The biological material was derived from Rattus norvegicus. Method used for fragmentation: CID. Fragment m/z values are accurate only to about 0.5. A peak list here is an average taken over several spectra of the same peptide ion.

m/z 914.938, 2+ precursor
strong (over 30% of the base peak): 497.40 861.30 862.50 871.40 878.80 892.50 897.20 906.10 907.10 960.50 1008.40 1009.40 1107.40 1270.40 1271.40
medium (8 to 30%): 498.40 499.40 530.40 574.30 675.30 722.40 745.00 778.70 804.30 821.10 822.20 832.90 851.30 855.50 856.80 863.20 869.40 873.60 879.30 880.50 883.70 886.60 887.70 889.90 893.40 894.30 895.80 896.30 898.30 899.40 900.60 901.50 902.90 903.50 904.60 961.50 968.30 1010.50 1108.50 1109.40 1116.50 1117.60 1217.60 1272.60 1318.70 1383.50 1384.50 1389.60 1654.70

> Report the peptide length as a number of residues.
Residues: 15.

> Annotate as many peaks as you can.
| m/z | ion |
|---|---|
| 574.30 | y_4 |
| 675.30 | y_5 |
| 804.30 | y_6 |
| 861.30 | y_7 |
| 1008.40 | y_8 |
| 1107.40 | y_9 |
| 1270.40 | y_10 |
| 1383.50 | y_11 |
| 722.40 | b_6 |
| 968.30 | b_8 |
| 1654.70 | b_14 |
| 906.10 | p-H2O 2+ |
| 1009.40 | y_8 13C |
| 1108.50 | y_9 13C |
| 1271.40 | y_10 13C |
| 1384.50 | y_11 13C |

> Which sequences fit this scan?
C(+57.02)ITALYVFGETHFDR
Chance of being right: 0.99

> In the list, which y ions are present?
y4, y5, y6, y7, y8, y9, y10 and y11.

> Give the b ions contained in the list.
b6, b8 and b14.

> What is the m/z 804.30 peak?
Ion: y_6. m/z: 804.30. Corresponds to the last 6 residues (ETHFDR), charge 1+.